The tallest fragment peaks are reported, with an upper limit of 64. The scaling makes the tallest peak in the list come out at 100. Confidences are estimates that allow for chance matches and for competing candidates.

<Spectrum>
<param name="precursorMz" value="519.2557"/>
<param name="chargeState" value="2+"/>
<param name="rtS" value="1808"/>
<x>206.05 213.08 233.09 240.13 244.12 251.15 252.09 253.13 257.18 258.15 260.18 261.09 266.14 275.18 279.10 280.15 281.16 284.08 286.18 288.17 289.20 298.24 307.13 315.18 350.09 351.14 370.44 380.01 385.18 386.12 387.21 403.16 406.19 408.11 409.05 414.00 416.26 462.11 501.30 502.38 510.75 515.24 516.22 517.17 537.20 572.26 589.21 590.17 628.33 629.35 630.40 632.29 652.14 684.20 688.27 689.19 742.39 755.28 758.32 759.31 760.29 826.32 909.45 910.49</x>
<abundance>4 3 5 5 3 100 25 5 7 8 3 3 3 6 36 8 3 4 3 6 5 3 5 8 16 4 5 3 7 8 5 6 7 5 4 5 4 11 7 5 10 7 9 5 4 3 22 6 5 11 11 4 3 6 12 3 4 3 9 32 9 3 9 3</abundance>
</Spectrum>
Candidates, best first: {"DYAVWQQK": "high, 99%"}
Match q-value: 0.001 | Protein's organism: Bacillus subtilis | Neutral mass: 1036.497 Da | Residues whose order the peaks leave open: D1-Y2, Q7-K8
Marked peaks:
m/z 251.15: a2
m/z 257.18: y2-H2O
m/z 258.15: y2-NH3
m/z 275.18: y2
m/z 279.10: b2
m/z 350.09: b3
m/z 351.14: b3 isotope
m/z 385.18: y3-H2O
m/z 386.12: y3-NH3
m/z 403.16: y3
m/z 572.26: y4-NH3
m/z 589.21: y4
m/z 590.17: y4 isotope
m/z 688.27: y5
m/z 689.19: y5 isotope
m/z 742.39: y6-NH3
m/z 759.31: y6
m/z 760.29: y6 isotope

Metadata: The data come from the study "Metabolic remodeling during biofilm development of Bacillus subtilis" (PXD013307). The sample analysed here came from Bacillus subtilis subsp. subtilis NCIB 3610 = ATCC 6051 = DSM 10. Experimental condition: strain: NCIB 3610; material: pellicle biofilm cells; time: 28 h. The proteins had been digested by trypsin. Fragmentation | HCD. Low-resolution MS/MS; allow 0.5 m/z on fragment masses.